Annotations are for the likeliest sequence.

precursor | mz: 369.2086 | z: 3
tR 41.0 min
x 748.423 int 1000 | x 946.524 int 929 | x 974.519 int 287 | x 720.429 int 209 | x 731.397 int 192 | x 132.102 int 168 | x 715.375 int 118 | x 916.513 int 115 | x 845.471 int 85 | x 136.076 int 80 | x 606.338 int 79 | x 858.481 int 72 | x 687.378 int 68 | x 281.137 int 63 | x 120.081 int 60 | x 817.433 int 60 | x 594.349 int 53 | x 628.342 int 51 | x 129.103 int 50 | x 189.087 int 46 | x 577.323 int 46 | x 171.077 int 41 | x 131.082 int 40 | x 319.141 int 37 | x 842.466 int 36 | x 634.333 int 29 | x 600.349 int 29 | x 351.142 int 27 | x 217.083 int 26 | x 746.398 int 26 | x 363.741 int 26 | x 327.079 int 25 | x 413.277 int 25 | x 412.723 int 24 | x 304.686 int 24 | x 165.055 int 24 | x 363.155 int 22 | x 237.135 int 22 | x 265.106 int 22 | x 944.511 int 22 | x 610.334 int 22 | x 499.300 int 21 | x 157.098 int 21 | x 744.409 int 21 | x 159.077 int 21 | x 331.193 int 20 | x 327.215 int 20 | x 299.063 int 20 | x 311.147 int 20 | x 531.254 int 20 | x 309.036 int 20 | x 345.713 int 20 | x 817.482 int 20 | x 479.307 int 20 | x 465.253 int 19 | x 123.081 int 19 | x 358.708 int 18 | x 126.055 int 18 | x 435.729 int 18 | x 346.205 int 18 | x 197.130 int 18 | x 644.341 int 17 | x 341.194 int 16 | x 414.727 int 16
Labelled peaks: 132.102 is y1+ +L; 341.194 is b3+ +SPR; 594.349 is b5+ +PR; 346.205 is b6++ +P; 748.423 is b7+ +G; 845.471 is b8+ +P; 974.519 is b9+ +E; 577.323 is b5-NH3+; 731.397 is b7-NH3+; 414.727 is b8-NH3++; 157.098 is a2+; 720.429 is a7+; 817.482 is a8+; 946.524 is a9+; 634.333 is int(PRPGPE)
Best candidate: SPRPRPGPEL (99%)
Theoretical neutral mass: 1104.6040 Da | Error: -0.0 ppm | Species: Homo sapiens | Precursor neutral mass: 1104.604 Da

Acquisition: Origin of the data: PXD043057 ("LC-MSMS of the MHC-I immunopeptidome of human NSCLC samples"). Species: Homo sapiens. Conditions of this sample: material: lung tumor tissue; clinical group: non-small cell lung carcinoma; extract: MHC class I immunoprecipitation (W6/32), eluted peptides. No enzymatic digestion preceded the measurement of these peptides. The instrument was orbitrap.